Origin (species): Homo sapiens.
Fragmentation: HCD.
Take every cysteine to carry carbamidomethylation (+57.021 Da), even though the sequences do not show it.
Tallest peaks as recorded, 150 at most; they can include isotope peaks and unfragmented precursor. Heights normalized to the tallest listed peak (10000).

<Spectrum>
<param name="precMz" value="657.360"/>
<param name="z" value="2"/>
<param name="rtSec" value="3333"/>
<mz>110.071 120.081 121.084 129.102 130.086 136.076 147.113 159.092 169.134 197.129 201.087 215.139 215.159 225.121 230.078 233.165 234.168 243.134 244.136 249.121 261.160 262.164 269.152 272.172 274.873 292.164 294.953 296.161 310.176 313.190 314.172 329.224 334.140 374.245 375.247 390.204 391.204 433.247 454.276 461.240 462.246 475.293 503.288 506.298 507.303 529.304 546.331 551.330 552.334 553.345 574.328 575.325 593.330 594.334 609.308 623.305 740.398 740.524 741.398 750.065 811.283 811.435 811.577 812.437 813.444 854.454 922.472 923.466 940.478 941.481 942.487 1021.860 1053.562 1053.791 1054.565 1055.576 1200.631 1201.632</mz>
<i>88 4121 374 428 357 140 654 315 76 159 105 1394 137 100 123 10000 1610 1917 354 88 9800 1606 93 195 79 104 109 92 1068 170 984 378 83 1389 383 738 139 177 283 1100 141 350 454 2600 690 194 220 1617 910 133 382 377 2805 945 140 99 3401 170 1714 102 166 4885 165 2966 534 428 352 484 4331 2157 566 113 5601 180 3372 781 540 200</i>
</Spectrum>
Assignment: IFLEAFSPVYK
Confidence: 0.99
Other candidates: -
Modified residues: none
Calculated monoisotopic mass: 1312.7067 Da
Intensity explained: 91%
Protein match: General transcription and DNA repair factor IIH helicase/translocase subunit XPB (ERCC3, P19447)
Protein positions: 84-94
Neutral mass: 1312.705 Da
Assigned peaks:
ion	m/z
F immonium	120.081
F immonium M+1	121.084
y1-18	129.102
y1-17	130.086
Y immonium	136.076
y1	147.113
int(PV-28)	169.134
int(PV)	197.129
int(EA)	201.087
int(LE-28)	215.139
a2	233.165
a2 M+1	234.168
int(LE)	243.134
int(LE) M+1	244.136
b2	261.160
b2 M+1	262.164
y2-18	292.164
int(LEA-18)	296.161
y2	310.176
int(LEA)	314.172
b3	374.245
b3 M+1	375.247
int(FLE)	390.204
int(FLE) M+1	391.204
int(FLEA)	461.240
int(FLEA) M+1	462.246
a4	475.293
b4	503.288
y4	506.298
y4 M+1	507.303
a5	546.331
b5	574.328
y5	593.330
y5 M+1	594.334
y6	740.398
y6 M+1	741.398
y7	811.435
y7 M+1	812.437
y7 M+2	813.444
y8-18	922.472
y8	940.478
y8 M+1	941.481
y8 M+2	942.487
y9	1053.562
y9 M+1	1054.565
y9 M+2	1055.576
y10	1200.631
y10 M+1	1201.632